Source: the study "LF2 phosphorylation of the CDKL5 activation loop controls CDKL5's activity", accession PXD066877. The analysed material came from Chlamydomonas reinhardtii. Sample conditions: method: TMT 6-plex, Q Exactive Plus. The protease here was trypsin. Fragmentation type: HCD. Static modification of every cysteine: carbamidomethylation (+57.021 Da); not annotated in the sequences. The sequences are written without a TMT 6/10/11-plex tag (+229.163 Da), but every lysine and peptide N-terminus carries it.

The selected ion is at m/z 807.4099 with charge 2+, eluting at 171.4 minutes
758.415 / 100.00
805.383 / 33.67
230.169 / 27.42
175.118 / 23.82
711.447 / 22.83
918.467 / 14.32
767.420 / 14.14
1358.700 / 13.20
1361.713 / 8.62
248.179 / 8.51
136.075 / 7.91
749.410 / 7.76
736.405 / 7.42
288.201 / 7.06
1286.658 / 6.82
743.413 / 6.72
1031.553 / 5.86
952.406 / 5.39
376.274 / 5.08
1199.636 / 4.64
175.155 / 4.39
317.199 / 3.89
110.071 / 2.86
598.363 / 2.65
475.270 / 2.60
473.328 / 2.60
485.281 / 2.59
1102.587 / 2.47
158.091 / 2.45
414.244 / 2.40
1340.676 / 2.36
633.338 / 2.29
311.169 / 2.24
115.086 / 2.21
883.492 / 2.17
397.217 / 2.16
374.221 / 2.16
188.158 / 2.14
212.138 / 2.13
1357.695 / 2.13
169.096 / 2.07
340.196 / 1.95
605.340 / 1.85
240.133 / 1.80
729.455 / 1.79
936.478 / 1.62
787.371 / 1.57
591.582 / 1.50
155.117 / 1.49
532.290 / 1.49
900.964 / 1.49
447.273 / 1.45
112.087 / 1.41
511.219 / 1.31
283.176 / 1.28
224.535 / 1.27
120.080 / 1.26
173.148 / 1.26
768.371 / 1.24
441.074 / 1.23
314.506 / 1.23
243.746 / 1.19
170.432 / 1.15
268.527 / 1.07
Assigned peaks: {"imm. R-NH3": 112.087, "y1-NH3": 158.091, "y1": 175.118, "intact tag": 230.169, "y2": 288.201, "b1": 317.199, "b2": 374.221, "y4-H3PO4": 414.244, "a3": 447.273, "b3": 475.270, "y5-H3PO4": 485.281, "b4": 532.290, "y6-H3PO4": 598.363, "a5": 605.340, "b5": 633.338, "y7-H3PO4": 711.447, "parent-H3PO4 2+": 758.415, "b7-H2O": 787.371, "b7": 805.383, "y9-H3PO4": 883.492, "b8": 918.467, "b9": 1031.553, "b10": 1102.587, "y13-H3PO4": 1199.636}
Peptide: SGTGTGDILAGS(ph)LR, 99%
Mods: phosphorylation on S12
Formula: C61[13C]4H114N18[15N]O26P
Precursor error: +1.7 ppm
Bond coverage: 11 of 13
From protein: Uncharacterized protein (CHLRE_14g630200v5, A0A2K3CYM6)
Protein's organism: Chlamydomonas reinhardtii
Observed mass: 1612.805 Da